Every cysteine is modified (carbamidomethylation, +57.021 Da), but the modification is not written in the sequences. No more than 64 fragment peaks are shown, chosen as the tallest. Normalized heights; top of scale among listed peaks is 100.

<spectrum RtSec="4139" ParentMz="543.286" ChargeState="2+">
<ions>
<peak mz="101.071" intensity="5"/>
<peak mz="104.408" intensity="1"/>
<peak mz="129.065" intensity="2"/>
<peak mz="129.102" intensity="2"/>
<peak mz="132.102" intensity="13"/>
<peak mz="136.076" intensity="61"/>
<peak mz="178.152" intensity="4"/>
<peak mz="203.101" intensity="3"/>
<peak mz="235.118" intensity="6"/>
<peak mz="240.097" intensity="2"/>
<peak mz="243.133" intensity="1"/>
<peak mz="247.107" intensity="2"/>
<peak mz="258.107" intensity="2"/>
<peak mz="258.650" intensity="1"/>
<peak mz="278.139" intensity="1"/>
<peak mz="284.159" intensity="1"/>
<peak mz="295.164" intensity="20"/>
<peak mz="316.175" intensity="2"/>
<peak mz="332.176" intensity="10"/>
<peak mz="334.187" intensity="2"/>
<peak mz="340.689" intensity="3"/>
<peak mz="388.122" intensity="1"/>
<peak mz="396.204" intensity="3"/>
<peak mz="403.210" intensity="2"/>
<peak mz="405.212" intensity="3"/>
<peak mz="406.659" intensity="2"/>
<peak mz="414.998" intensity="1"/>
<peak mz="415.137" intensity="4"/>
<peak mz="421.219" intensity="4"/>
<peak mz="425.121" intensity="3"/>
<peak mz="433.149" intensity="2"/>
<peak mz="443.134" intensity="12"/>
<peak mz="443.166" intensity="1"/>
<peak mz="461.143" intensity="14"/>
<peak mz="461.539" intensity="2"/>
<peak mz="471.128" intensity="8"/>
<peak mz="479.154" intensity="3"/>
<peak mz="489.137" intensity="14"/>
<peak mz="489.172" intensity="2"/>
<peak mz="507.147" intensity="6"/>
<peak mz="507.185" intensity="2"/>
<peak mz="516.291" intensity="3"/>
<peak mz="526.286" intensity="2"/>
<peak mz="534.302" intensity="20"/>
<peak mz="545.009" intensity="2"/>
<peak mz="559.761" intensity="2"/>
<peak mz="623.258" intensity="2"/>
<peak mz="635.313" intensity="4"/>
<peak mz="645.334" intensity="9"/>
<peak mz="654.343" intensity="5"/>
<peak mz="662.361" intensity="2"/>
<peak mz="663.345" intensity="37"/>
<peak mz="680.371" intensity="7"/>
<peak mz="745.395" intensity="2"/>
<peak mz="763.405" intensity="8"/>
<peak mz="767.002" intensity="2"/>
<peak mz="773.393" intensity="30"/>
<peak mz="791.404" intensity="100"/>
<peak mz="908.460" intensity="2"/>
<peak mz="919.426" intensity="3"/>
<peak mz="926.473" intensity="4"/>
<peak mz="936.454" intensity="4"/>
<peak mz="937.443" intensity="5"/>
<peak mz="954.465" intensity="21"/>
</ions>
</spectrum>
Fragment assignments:
y1: 132.10
y2: 295.16
b2: 235.12
b3: 334.19
b4: 421.22
b5: 534.30
b6: 663.35
b6(2+): 332.18
b7: 791.40
b7(2+): 396.20
b8: 954.47
y3-18: 405.21
b3-18: 316.18
b4-18: 403.21
b5-18: 516.29
b5-18(2+): 258.65
b6-18: 645.33
b7-18: 773.39
b8-18: 936.45
b8-17: 937.44
a7: 763.41
a8: 926.47
internal EQ-18: 240.10
internal LE: 243.13
internal EQ: 258.11
internal PVS: 284.16
internal PVSLE: 526.29
internal PVSLEQ: 654.34
immonium Q: 101.07
immonium Y: 136.08
Candidate peptides:
* HPVSLEQYL, 99%
Calculated mass: 1084.5553 Da; Intensity explained: 76%; Cleavages seen: 7 of 8; Organism: Homo sapiens

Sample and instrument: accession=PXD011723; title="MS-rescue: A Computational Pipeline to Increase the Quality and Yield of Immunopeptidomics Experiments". The material is from Homo sapiens. The peptides were analyzed without enzymatic digestion. MS/MS acquired on Orbitrap Fusion Lumos.